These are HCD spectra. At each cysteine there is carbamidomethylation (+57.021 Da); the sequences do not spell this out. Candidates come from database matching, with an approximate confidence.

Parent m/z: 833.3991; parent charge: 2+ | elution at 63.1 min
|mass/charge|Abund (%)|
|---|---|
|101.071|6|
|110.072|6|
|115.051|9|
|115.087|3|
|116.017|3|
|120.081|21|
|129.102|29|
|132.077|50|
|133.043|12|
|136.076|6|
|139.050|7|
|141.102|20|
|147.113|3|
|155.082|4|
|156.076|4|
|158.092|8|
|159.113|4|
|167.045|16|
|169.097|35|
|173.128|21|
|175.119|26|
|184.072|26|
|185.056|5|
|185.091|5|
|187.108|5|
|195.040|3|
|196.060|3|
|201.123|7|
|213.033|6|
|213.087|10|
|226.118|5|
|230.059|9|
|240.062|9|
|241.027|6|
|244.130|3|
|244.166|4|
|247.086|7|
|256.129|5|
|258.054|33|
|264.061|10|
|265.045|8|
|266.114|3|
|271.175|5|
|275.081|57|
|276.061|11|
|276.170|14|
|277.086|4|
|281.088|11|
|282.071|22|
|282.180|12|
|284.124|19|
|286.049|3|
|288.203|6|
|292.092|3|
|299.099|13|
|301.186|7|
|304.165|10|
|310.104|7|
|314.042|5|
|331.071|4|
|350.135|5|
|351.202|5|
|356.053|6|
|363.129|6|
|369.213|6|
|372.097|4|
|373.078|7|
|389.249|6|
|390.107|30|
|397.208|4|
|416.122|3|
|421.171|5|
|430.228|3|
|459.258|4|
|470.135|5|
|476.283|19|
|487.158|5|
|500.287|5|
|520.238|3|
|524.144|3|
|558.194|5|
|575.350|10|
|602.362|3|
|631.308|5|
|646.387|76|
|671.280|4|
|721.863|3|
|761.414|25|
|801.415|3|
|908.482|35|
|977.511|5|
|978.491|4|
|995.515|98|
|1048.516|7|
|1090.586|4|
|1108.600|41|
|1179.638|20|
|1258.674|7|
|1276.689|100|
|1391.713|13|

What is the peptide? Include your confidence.
NCDPALSFDAVSTLR
ID confidence: near certain, 99%

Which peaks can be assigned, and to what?
- F immonium, 120.081
- C(cam) immonium, 133.043
- internal PA-28, 141.102
- y_1-17, 158.092
- internal VS-28, 159.113
- internal PA, 169.097
- internal LS-28, 173.128
- y_1, 175.119
- internal DP-28, 185.091
- internal VS, 187.108
- internal LS, 201.123
- internal DP, 213.087
- a_2, 247.086
- b_2-17, 258.054
- y_2-17, 271.175
- b_2, 275.081
- internal PAL, 282.180
- internal DPA, 284.124
- y_2, 288.203
- internal SFD, 350.135
- internal PALS, 369.213
- b_3-18, 372.097
- b_3-17, 373.078
- y_3, 389.249
- b_3, 390.107
- internal DPAL, 397.208
- internal SFDA, 421.171
- y_4-17, 459.258
- b_4-17, 470.135
- y_4, 476.283
- b_4, 487.158
- b_5, 558.194
- y_5, 575.350
- internal PALSFD, 631.308
- y_6, 646.387
- b_6, 671.280
- y_7, 761.414
- y_8, 908.482
- y_9-18, 977.511
- y_9-17, 978.491
- y_9, 995.515
- y_10-18, 1090.586
- y_10, 1108.600
- y_11, 1179.638
- y_12-18, 1258.674
- y_12, 1276.689
- y_13, 1391.713

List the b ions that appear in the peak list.
b2, b3, b4, b5 and b6.

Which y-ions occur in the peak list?
y1, y2, y3, y4, y5, y6, y7, y8, y9, y10, y11, y12 and y13.

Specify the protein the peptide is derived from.
Stromelysin-1 (MMP3, P08254), residues 289 to 303.

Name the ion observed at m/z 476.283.
m/z 476.283 is labelled y_4, which refers to the last 4 residues (STLR), charge 1+.